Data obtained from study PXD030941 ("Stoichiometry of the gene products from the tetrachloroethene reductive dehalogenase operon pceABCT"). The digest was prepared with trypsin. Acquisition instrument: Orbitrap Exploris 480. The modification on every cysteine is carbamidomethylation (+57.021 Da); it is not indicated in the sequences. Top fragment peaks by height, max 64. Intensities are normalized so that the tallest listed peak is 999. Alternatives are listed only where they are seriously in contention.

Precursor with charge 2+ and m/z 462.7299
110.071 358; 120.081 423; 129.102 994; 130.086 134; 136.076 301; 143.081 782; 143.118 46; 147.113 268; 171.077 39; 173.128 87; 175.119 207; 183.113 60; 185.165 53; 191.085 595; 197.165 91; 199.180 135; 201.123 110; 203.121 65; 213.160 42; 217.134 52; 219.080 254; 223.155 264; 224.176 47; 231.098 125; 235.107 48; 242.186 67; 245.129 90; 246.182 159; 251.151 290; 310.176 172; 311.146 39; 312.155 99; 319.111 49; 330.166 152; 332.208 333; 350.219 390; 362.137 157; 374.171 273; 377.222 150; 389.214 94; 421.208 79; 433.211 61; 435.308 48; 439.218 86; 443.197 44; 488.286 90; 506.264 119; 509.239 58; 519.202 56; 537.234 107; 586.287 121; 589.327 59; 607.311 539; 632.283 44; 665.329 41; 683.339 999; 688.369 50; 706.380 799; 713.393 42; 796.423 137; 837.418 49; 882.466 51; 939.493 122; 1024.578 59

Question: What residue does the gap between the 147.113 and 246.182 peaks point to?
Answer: The difference is 99.069, which corresponds to valine (V), residue mass 99.068.

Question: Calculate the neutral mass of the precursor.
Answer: 923.445 Da, where the mass equals 2 times (m/z − 1.00728).

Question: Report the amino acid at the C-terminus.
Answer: It is lysine (K).

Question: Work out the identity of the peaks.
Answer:
y1 +K: 147.11
y2 +V: 246.18
y3 +M: 377.22
y4 +E: 506.26
y5 +T: 607.31
y6 +V: 706.38
y7 +M: 837.42
b2 +SM: 219.08
y1-H2O: 129.10
y1-NH3: 130.09
y6-H2O: 688.37
a2: 191.09
int(VTE-H2O): 312.16
int(VTE): 330.17
int(TEM): 362.14

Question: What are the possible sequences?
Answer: {"SMVTEMVK": "near certain"}